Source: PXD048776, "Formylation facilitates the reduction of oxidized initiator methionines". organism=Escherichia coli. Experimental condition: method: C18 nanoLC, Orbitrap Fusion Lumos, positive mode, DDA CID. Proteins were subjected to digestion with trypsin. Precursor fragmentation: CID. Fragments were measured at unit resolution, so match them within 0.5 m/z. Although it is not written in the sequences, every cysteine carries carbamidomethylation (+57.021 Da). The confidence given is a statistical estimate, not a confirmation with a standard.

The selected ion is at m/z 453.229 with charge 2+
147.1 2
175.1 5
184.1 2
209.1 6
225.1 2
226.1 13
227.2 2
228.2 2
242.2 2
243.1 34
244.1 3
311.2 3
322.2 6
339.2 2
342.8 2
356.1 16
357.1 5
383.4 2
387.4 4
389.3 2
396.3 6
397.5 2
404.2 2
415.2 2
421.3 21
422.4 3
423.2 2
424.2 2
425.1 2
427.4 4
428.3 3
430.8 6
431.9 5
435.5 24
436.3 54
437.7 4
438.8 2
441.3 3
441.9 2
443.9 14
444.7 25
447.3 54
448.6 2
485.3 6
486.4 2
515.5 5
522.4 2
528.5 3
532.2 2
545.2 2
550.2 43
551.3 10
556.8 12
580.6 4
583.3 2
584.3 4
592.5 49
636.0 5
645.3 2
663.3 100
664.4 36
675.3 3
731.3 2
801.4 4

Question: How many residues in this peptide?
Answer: Number of residues: 7.

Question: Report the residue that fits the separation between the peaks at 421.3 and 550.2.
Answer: The residue mass of glutamate (E) is 129.0, which matches the gap of 128.9.

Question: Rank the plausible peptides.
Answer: NQLEVM(ox)R
Estimated confidence: 99%
Alternative assignments: none in contention

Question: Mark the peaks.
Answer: 175.1 -> y1; 322.2 -> y2; 421.3 -> y3; 550.2 -> y4; 663.3 -> y5; 396.3 -> y6++; 243.1 -> b2; 356.1 -> b3; 485.3 -> b4; 584.3 -> b5; 731.3 -> b6; 404.2 -> y3-NH3; 225.1 -> b2-H2O; 226.1 -> b2-NH3; 339.2 -> b3-NH3; 357.1 -> b3 isotope; 422.4 -> y3 isotope; 486.4 -> b4 isotope; 551.3 -> y4 isotope; 664.4 -> y5 isotope

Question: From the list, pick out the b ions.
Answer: b2, b3, b4, b5 and b6.